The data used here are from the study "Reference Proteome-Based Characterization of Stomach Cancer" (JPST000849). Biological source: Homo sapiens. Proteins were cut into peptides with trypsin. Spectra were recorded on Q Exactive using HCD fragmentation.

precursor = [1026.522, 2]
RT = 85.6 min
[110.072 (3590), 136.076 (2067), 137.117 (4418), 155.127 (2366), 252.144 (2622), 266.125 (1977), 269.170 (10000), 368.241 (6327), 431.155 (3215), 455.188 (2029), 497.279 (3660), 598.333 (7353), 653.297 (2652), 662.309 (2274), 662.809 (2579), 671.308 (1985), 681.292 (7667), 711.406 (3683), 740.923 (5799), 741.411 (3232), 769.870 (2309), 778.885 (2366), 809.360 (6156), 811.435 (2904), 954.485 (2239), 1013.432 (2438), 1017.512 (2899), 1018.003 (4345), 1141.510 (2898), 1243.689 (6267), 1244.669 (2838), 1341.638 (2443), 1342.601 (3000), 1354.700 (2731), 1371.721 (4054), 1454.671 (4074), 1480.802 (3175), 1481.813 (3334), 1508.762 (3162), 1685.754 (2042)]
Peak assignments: 155.13 -> y1 | 269.17 -> y2 | 368.24 -> y3 | 497.28 -> y4 | 598.33 -> y5 | 711.41 -> y6 | 1243.69 -> y11 | 1371.72 -> y12 | 811.44 -> y14++ | 954.49 -> y18++ | 431.16 -> b6 | 681.29 -> b8 | 809.36 -> b9 | 1013.43 -> b11 | 1141.51 -> b12 | 1341.64 -> b14 | 671.31 -> b14++ | 137.12 -> y1-H2O | 252.14 -> y2-NH3 | 1354.70 -> y12-NH3 | 662.31 -> b14-H2O++ | 662.81 -> b14-NH3++ | 769.87 -> b16-NH3++ | 653.30 -> a8 | 1017.51 -> parent-H2O++ | 1018.00 -> parent-NH3++ | 266.13 -> internal HQ | 110.07 -> imm(H)
ID: SGGGGDIHQGFQSLLTEVNK[+8.0142] [99%]
PTMs: a heavy SILAC label on K20
Formula: C81[13C]6H138N24[15N]2O31
Explained intensity: 74%
Source protein: Serpin B6 (SERPINB6, P35237)
Residues: 62-81
Taxon: Homo sapiens
Measured neutral mass: 2051.029 Da
Residues whose order the peaks leave open: S1-G2, G3-D6, I7-H8, G10-F11, S13-L14